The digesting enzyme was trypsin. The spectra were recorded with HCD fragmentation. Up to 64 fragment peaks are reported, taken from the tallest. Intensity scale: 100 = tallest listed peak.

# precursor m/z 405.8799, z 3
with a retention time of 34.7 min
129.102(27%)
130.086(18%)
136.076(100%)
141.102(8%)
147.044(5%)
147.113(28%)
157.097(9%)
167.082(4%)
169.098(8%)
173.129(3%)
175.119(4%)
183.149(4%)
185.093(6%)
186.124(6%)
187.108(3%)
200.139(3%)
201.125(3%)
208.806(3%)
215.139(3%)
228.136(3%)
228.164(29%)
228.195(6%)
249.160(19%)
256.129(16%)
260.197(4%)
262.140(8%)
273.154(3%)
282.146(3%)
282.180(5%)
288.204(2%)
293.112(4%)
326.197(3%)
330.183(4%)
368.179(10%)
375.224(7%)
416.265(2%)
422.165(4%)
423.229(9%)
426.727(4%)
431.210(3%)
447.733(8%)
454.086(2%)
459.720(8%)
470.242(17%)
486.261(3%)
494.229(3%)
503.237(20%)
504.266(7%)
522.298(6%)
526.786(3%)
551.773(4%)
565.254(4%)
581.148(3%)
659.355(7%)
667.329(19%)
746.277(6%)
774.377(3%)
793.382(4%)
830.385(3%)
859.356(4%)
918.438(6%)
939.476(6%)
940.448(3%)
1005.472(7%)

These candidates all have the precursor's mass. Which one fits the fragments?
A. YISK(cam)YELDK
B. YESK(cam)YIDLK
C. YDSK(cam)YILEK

(A)
Matched b and y ions per candidate: 9 for A, 6 for B and 2 for C.

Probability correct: 90%
Matched peaks: 136.076: Imm-Y | 147.113: y1 | 129.102: y1-H2O | 249.160: a2 | 667.329: y5 | 130.086: y1-NH3 | 470.242: y7^2+ | 262.140: y2 | 375.224: y3 | 504.266: y4 | 939.476: y7 | 426.727: y6^2+ | 293.112: int(YE) | 173.129: int(IS-CO) | 273.154: int(SK(cam)) | 201.125: int(IS) | 526.786: y8^2+